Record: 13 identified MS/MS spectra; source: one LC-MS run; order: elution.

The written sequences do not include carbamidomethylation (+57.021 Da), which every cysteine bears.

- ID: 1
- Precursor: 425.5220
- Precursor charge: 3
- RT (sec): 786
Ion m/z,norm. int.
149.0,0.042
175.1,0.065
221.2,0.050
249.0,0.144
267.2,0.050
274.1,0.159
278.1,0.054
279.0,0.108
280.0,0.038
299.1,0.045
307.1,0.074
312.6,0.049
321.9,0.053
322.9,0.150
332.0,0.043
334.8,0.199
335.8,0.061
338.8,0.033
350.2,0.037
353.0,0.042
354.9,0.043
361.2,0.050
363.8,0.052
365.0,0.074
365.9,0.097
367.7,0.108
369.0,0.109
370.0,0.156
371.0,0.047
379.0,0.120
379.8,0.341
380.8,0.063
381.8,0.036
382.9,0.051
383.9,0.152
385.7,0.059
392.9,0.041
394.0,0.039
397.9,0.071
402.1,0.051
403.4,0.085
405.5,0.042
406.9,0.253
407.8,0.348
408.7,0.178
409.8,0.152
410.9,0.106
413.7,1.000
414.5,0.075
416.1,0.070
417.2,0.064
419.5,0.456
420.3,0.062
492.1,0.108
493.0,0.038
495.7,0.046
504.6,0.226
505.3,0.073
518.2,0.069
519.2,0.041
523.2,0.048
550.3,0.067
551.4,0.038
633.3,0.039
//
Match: EHHHTDDEVR, probability 0.99
Cleavages seen: 6 of 9
Source protein: Acireductone dioxygenase (mtnD, A0A7W0BZA1)
Order not shown by the fragments: E1-H2, H3-T5
Peak identities: 175.1 = y1 | 267.2 = b2 | 274.1 = y2 | 334.8 = b8 3+ | 367.7 = y6 2+ or b9 3+ | 379.0 = b6 2+ | 403.4 = y3 | 419.5 = parent-H2O 3+ | 492.1 = b8-H2O 2+ | 504.6 = y8 2+ | 518.2 = y4 | 633.3 = y5

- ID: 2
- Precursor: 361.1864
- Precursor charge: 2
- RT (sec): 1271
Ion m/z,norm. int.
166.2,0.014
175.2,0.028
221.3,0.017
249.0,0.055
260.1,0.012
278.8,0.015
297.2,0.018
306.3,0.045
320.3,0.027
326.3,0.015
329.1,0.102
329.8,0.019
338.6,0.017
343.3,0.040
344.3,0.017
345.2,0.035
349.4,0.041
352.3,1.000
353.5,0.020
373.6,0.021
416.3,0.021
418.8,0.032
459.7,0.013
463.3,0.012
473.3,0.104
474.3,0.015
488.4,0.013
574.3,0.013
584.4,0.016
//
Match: M(ox)TGAGLR, probability 0.99
Cleavages seen: 4 of 6
Source protein: Inosine-5'-monophosphate dehydrogenase (guaB, A0A7V9ZA86)
Order not shown by the fragments: M1-T2, G5-L6
Peak identities: 175.2 = y1 | 249.0 = b2 | 306.3 = b3 | 345.2 = y3 | 352.3 = parent-H2O 2+ | 473.3 = y5 | 474.3 = y5 isotope

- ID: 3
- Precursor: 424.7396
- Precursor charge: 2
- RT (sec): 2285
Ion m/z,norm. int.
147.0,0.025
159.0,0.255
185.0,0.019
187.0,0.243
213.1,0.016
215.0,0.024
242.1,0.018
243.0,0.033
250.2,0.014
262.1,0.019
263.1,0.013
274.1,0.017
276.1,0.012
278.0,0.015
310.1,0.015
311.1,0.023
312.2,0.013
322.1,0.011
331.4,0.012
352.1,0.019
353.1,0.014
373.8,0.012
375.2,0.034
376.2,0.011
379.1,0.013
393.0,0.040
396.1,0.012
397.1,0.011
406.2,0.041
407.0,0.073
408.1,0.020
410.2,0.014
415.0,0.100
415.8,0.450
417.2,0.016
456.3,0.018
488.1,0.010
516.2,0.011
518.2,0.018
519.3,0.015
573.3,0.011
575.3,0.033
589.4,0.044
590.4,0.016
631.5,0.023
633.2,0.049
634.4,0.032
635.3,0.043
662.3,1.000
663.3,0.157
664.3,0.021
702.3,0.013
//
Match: SVSSLVEK, probability 0.99
Cleavages seen: 4 of 7
Source protein: AbrB family transcriptional regulator (Stage V sporulation protein T) (HNR31_003528, A0A7V9Z9T9)
Order not shown by the fragments: S1-V2, S4-L5, V6-E7
Peak identities: 147.0 = y1 | 159.0 = a2 | 187.0 = b2 | 375.2 = y3 | 376.2 = y3 isotope | 415.8 = parent-H2O 2+ | 575.3 = y5 | 662.3 = y6 | 663.3 = y6 isotope

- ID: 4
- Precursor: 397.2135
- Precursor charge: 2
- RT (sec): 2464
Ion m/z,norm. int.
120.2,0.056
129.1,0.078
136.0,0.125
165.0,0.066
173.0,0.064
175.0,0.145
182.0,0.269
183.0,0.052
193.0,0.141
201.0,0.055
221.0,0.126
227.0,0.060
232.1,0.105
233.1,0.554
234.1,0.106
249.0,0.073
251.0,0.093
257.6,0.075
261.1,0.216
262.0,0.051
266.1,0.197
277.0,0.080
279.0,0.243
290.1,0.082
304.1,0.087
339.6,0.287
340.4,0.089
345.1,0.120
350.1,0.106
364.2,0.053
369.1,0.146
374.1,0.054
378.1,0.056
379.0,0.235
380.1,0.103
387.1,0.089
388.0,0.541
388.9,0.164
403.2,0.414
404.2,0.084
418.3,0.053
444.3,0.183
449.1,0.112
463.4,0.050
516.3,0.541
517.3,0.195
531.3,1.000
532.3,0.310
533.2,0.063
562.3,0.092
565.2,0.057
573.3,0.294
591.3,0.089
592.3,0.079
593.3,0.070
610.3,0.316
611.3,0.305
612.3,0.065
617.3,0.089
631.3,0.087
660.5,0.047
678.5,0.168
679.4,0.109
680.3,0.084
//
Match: GYEVIGR, probability 0.90; GYEVLGR, probability 0.10
The I/L forms fit the peaks equally well.
Cleavages seen: 5 of 6
Order not shown by the fragments: G1-Y2
Peak identities, taking the likeliest candidate: 136.0 = imm Y | 175.0 = y1 | 193.0 = a2 | 221.0 = b2 | 232.1 = y2 | 345.1 = y3 | 350.1 = b3 | 388.0 = parent-H2O 2+ | 444.3 = y4 | 449.1 = b4 | 562.3 = b5 | 573.3 = y5

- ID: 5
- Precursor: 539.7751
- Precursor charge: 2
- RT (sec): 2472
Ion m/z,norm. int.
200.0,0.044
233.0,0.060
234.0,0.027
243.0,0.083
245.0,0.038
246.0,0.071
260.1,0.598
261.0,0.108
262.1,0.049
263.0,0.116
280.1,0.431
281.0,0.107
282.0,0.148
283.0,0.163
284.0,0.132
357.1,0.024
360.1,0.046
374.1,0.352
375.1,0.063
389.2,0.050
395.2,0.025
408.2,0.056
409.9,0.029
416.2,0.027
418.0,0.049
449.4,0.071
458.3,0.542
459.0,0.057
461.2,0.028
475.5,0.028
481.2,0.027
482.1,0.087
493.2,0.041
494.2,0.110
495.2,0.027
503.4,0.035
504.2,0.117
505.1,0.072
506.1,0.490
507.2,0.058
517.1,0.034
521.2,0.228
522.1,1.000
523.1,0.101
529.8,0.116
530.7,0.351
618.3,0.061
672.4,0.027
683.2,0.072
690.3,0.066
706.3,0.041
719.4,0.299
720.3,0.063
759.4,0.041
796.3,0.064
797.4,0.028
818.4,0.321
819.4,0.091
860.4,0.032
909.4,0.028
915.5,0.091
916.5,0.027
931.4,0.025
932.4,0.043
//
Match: YPVTNDIEK, probability 0.98
Cleavages seen: 7 of 8
Source protein: Succinyl-diaminopimelate desuccinylase (HNR31_000615, A0A7W0BXB9)
Order not shown by the fragments: I7-E8
Peak identities: 233.0 = a2 | 243.0 = b2-H2O | 389.2 = y3 | 458.3 = y8 2+ | 461.2 = b4 | 504.2 = y4 | 530.7 = parent-H2O 2+ | 618.3 = y5 | 672.4 = b6-H2O | 690.3 = b6 | 719.4 = y6 | 720.3 = y6 isotope | 818.4 = y7 | 819.4 = y7 isotope | 915.5 = y8 | 916.5 = y8 isotope | 932.4 = b8

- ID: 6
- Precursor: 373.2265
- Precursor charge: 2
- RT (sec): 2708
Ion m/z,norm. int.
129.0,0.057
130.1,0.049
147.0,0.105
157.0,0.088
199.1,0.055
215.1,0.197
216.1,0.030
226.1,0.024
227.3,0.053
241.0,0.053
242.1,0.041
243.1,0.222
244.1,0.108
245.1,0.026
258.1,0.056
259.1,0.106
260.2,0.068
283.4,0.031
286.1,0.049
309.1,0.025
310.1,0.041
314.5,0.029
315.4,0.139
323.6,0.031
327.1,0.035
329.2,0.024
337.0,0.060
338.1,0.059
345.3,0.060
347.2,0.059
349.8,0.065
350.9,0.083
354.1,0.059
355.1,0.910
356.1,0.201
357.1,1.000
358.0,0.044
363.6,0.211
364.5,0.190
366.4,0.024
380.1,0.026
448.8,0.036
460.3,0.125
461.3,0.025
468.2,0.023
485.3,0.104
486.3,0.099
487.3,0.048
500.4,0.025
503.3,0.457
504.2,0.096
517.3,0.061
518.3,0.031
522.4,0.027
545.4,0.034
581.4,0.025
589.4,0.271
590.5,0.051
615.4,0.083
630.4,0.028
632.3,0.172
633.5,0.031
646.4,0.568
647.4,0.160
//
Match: VGELSIK, probability 0.99
Cleavages seen: 5 of 6
Source protein: Lysine--tRNA ligase (lysS, A0A7V9ZA15)
Order not shown by the fragments: S5-I6
Peak identities: 147.0 = y1 | 157.0 = b2 | 243.1 = y2-NH3 | 258.1 = a3 | 286.1 = b3 | 347.2 = y3 | 460.3 = y4 | 461.3 = y4 isotope | 468.2 = b5-H2O | 581.4 = b6-H2O | 589.4 = y5 | 590.5 = y5 isotope | 646.4 = y6 | 647.4 = y6 isotope

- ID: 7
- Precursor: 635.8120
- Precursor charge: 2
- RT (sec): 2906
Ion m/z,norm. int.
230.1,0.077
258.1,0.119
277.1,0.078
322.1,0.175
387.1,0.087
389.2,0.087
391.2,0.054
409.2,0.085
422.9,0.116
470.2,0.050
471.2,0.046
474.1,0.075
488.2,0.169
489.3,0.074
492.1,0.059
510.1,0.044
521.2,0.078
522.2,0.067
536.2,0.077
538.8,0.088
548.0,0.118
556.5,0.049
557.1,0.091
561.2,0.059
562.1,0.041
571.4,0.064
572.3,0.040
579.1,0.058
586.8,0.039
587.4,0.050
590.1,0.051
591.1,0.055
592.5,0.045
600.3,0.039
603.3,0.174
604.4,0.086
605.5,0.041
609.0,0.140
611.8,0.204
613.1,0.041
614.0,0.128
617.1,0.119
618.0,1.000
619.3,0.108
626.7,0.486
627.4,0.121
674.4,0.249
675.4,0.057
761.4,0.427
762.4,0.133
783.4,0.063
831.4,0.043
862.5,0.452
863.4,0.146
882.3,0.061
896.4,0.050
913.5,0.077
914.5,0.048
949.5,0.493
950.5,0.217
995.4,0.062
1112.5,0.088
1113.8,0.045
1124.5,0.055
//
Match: TGYSTSADVLEK, probability 0.99
Cleavages seen: 10 of 11
Source protein: DNA polymerase I (polA, A0A7V9Z4B5)
Order not shown by the fragments: T1-G2
Peak identities: 258.1 = y2-H2O | 322.1 = b3 | 389.2 = y3 | 391.2 = b4-H2O | 409.2 = b4 | 422.9 = y8-H2O 2+ | 470.2 = y4-H2O | 488.2 = y4 | 489.3 = y4 isotope | 492.1 = b5-H2O | 510.1 = b5 | 603.3 = y5 | 604.4 = y5 isotope | 626.7 = parent-H2O 2+ | 674.4 = y6 | 675.4 = y6 isotope | 761.4 = y7 | 762.4 = y7 isotope | 783.4 = b8 | 862.5 = y8 | 863.4 = y8 isotope | 882.3 = b9 | 949.5 = y9 | 950.5 = y9 isotope | 995.4 = b10 | 1112.5 = y10 | 1124.5 = b11

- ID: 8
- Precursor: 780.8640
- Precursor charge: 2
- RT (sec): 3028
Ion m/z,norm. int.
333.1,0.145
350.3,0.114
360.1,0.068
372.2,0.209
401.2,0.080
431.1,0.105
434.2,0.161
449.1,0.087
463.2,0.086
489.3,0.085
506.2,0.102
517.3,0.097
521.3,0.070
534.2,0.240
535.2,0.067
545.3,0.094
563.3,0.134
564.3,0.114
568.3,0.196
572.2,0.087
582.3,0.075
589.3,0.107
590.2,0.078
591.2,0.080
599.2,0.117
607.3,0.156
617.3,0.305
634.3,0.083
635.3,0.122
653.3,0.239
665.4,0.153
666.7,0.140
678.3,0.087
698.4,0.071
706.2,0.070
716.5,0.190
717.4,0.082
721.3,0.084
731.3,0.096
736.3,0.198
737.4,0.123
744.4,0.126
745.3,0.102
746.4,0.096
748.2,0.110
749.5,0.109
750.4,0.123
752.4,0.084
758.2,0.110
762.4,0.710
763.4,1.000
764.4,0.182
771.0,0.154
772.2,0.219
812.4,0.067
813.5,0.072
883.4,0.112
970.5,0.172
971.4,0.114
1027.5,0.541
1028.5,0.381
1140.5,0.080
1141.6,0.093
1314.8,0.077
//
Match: YADALGSADNATTYK, probability 0.90
Cleavages seen: 6 of 14
Source protein: Glutamine synthetase (HNR31_002105, A0A7V9Z764)
Order not shown by the fragments: Y1-D3, D9-K15
Peak identities: 350.3 = b3 | 506.2 = a5 | 534.2 = b5 | 535.2 = b5 isotope | 563.3 = a6 | 591.2 = b6 | 678.3 = b7 | 731.3 = b8-H2O | 749.5 = b8 | 812.4 = y7 | 883.4 = y8 | 970.5 = y9 | 971.4 = y9 isotope | 1027.5 = y10 | 1028.5 = y10 isotope | 1140.5 = y11

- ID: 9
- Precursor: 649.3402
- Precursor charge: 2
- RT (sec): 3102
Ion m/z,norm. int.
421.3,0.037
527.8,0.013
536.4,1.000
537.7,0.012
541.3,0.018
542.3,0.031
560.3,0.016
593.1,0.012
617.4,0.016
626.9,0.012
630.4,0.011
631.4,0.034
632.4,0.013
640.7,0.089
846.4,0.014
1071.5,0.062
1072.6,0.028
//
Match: LLPQNDAELER, probability 0.90
Cleavages seen: 1 of 10
Source protein: Fructose-1,6-bisphosphatase (HNR31_001224, A0A7V9Z5J4)
Order not shown by the fragments: P3-R11
Peak identities: 536.4 = y9 2+ | 1071.5 = y9 | 1072.6 = y9 isotope

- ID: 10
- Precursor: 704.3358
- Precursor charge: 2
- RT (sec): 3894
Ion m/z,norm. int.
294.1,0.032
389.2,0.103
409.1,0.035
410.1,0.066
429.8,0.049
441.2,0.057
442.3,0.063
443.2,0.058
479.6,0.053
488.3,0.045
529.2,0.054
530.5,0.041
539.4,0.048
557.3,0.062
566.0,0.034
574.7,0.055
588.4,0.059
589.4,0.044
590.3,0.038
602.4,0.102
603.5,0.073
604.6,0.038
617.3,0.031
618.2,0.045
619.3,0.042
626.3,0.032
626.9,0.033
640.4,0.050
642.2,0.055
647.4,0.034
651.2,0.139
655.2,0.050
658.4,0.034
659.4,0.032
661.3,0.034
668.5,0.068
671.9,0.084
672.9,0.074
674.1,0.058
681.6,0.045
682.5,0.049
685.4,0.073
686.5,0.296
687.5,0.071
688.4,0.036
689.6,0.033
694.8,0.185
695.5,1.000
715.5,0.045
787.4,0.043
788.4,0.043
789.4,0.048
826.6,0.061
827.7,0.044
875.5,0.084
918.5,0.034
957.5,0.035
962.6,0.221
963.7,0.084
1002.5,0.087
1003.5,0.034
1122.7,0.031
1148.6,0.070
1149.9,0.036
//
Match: QMGESCINVLEK, probability 0.99
Cleavages seen: 8 of 11
Source protein: Beta-ketoacyl-[acyl-carrier-protein] synthase III (fabH, A0A7V9Z6G1)
Order not shown by the fragments: G3-E4, L10-K12
Peak identities: 389.2 = y3 | 488.3 = y4 | 602.4 = y5 | 640.4 = y11 2+ | 695.5 = parent-H2O 2+ | 715.5 = y6 | 788.4 = b7-H2O | 789.4 = b7-NH3 | 875.5 = y7 | 962.6 = y8 | 963.7 = y8 isotope | 1002.5 = b9-NH3 | 1003.5 = b9-NH3 isotope | 1148.6 = y10

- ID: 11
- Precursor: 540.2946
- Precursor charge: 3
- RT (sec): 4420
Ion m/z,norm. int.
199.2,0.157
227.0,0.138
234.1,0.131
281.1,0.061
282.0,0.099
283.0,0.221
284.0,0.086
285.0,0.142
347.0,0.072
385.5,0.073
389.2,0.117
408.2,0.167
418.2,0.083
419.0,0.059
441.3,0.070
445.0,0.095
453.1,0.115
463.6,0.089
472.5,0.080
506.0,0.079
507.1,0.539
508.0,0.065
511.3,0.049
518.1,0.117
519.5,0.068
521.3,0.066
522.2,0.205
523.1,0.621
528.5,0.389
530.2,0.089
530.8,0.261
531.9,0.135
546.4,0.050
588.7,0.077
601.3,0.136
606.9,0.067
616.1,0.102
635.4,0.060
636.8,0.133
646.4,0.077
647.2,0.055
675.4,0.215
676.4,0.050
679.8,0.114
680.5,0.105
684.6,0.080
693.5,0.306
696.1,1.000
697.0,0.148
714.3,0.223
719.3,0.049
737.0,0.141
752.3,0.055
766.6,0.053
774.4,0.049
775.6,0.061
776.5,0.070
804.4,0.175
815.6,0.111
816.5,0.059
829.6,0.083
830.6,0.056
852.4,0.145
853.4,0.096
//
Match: KIFPDLTEEQAISK, probability 0.99
Cleavages seen: 8 of 13
Source protein: Aminopeptidase (HNR31_001884, A0A7W0C037)
Order not shown by the fragments: K1-F3, P4-L6, S13-K14
Peak identities: 234.1 = y2 | 389.2 = b3 | 408.2 = b7 2+ | 418.2 = y4 | 453.1 = y8 2+ | 528.5 = b9-H2O 2+ | 546.4 = y5 | 601.3 = b5 or b10 2+ | 616.1 = y11 2+ | 636.8 = b11 2+ | 675.4 = y6 | 676.4 = y6 isotope | 693.5 = b12 2+ | 714.3 = b6 | 737.0 = b13 2+ or y13-H2O 2+ | 804.4 = y7 | 815.6 = b7 | 816.5 = b7 isotope

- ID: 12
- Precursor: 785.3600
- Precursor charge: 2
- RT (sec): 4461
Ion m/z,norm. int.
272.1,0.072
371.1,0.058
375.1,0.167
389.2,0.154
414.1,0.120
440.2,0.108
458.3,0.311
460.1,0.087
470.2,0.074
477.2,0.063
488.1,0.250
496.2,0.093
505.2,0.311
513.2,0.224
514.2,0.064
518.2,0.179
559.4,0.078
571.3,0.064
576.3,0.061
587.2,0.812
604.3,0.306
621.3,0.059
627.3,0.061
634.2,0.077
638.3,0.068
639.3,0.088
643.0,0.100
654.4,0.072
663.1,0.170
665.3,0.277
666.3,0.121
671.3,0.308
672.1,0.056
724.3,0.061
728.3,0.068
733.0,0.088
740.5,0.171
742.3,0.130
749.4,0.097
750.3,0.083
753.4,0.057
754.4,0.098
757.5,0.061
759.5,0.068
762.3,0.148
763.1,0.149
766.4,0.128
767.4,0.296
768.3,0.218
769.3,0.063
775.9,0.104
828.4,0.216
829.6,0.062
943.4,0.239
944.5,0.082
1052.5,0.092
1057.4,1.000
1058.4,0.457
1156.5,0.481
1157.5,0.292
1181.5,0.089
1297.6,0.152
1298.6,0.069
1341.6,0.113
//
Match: DLGQVNDYFEGGQK, probability 0.99
Cleavages seen: 9 of 13
Source protein: Phosphoglucosamine mutase (glmM, A0A7V9Z8Z9)
Order not shown by the fragments: D1-L2, G11-K14
Peak identities: 371.1 = y4-H2O | 389.2 = y4 | 414.1 = b4 | 496.2 = b5-NH3 | 513.2 = b5 | 514.2 = b5 isotope | 518.2 = y5 | 627.3 = b6 | 643.0 = y11 2+ | 665.3 = y6 | 666.3 = y6 isotope | 671.3 = y12 2+ | 724.3 = b7-H2O | 742.3 = b7 | 828.4 = y7 | 943.4 = y8 | 944.5 = y8 isotope | 1052.5 = b9 | 1057.4 = y9 | 1058.4 = y9 isotope | 1156.5 = y10 | 1157.5 = y10 isotope | 1181.5 = b10 | 1341.6 = y12

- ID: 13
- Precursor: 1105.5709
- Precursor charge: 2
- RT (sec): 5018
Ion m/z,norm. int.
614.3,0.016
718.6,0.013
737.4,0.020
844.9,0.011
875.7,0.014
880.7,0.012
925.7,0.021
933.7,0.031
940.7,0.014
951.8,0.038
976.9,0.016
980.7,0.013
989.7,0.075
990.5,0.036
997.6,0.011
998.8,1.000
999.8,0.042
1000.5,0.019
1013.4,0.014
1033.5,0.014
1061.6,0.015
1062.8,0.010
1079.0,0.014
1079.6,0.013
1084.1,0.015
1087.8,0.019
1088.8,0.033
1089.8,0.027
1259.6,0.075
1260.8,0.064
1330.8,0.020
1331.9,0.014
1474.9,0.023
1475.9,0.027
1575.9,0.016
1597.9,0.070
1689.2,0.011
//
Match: VDPPILTGSAPEGTTELFHTK, probability 0.90
Cleavages seen: 5 of 20
Source protein: Asparagine--tRNA ligase (asnS, A0A7V9Z6T7)
Order not shown by the fragments: V1-D2, P3-T7, G8-S9, P11-T14, T15-K21
Peak identities: 875.7 = y7 | 933.7 = b10-H2O | 951.8 = b10 | 989.7 = y19-H2O 2+ | 998.8 = y19 2+ | 1259.6 = y11 | 1260.8 = y11 isotope | 1330.8 = y12 | 1331.9 = y12 isotope | 1474.9 = y14 | 1475.9 = y14 isotope

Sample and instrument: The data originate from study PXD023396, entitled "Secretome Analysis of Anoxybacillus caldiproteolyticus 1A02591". The origin of the sample is Thermaerobacillus caldiproteolyticus. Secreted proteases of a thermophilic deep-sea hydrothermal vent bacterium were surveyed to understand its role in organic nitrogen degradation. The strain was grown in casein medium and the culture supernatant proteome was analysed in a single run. Sample details: strain: 1A02591; material: culture supernatant (secretome); medium: casein medium (0.3% casein, 0.2% yeast extract, artificial seawater, pH 7.5); time: 12 h growth at 55°C; extract: TCA/acetone precipitated proteins, trypsin digest; genome: JAEILW000000000. Proteins were proteolysed with trypsin. Fragmentation was carried out by CID, with LTQ Orbitrap Elite as the instrument. Fragments were measured at unit resolution, so match them within 0.5 m/z.